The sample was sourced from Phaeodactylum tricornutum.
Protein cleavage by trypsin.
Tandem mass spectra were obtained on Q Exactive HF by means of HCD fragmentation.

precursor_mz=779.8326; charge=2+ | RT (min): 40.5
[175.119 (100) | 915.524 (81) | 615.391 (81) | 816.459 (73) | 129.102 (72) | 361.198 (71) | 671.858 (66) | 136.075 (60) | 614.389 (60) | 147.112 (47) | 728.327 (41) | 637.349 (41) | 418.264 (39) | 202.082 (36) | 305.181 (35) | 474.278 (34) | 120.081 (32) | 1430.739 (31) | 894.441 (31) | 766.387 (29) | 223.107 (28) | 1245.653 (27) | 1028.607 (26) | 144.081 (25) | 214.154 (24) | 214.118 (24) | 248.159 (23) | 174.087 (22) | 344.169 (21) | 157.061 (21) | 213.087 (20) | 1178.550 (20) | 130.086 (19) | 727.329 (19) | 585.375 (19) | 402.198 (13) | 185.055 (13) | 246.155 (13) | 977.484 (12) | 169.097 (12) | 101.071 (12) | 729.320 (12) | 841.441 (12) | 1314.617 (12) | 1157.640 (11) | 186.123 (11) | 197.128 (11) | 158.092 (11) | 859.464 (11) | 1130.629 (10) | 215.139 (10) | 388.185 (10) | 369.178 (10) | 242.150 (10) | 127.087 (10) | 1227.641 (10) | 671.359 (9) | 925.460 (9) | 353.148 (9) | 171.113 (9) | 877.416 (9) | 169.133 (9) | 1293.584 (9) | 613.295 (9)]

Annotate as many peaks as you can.
175.119: y1 +R | 361.198: y2 +W | 474.278: y3 +I | 637.349: y4 +Y | 766.387: y5 +E | 894.441: y6 +Q | 202.082: b2 +NS | 158.092: y1-NH3 | 344.169: y2-NH3 | 877.416: y6-NH3 | 977.484: y7-CH4SO | 1293.584: y10-CH4SO | 185.055: b2-NH3 | 174.087: a2 | 101.071: imm. Q | 136.075: imm. Y

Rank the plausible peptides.
* NSDSNM(+15.99)QEYIWR, probability 99%

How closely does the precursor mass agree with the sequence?
Calculated m/z 779.8332 implies an error of -0.7 ppm.

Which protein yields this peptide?
40S ribosomal protein SA (PTTT1_LOCUS25062, A0A8J9T479), residues 32 to 43.

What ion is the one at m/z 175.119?
The m/z 175.119 peak is y1, meaning the last residue (R), charge 1+.